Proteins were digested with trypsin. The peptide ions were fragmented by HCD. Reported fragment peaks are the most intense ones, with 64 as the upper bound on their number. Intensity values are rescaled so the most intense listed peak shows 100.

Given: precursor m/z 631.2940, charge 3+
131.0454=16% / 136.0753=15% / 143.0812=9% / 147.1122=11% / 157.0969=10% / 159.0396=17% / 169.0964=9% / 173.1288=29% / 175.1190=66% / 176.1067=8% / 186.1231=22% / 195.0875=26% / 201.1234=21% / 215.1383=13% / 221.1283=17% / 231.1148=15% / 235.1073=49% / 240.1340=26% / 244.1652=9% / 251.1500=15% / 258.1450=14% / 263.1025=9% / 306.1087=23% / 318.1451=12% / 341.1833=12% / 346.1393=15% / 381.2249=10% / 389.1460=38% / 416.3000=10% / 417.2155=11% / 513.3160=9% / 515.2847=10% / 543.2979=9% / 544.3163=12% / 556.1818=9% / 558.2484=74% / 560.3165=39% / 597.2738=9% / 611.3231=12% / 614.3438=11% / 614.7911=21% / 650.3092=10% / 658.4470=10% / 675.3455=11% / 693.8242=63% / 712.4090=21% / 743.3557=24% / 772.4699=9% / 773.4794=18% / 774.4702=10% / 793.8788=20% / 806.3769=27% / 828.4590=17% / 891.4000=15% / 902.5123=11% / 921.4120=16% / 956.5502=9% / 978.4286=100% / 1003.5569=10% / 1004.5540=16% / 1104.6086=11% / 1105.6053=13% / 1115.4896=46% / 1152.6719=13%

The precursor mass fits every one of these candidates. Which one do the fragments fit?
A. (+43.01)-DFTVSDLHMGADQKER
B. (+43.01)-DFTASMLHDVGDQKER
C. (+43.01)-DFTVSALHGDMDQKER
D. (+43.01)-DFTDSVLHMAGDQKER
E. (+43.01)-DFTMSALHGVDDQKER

C fits best. b and y ions matched to peaks: 9 for A, 7 for B, 15 for C, 7 for D and 7 for E.

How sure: 0.99
Identified fragments:
m/z 131.0454: a1+
m/z 159.0396: b1+
m/z 173.1288: int. TV-CO
m/z 175.1190: y1+
m/z 195.0875: int. HG
m/z 201.1234: int. TV
m/z 240.1340: int. KE-H2O
m/z 251.1500: int. LH
m/z 258.1450: int. KE
m/z 306.1087: b2+
m/z 389.1460: b3-H2O+
m/z 558.2484: y9++
m/z 560.3165: y4+
m/z 614.7911: y10++
m/z 650.3092: y11++
m/z 675.3455: y5+
m/z 693.8242: y12++
m/z 743.3557: y13++
m/z 793.8788: y14++
m/z 806.3769: y6+
m/z 921.4120: y7+
m/z 978.4286: y8+
m/z 1115.4896: y9+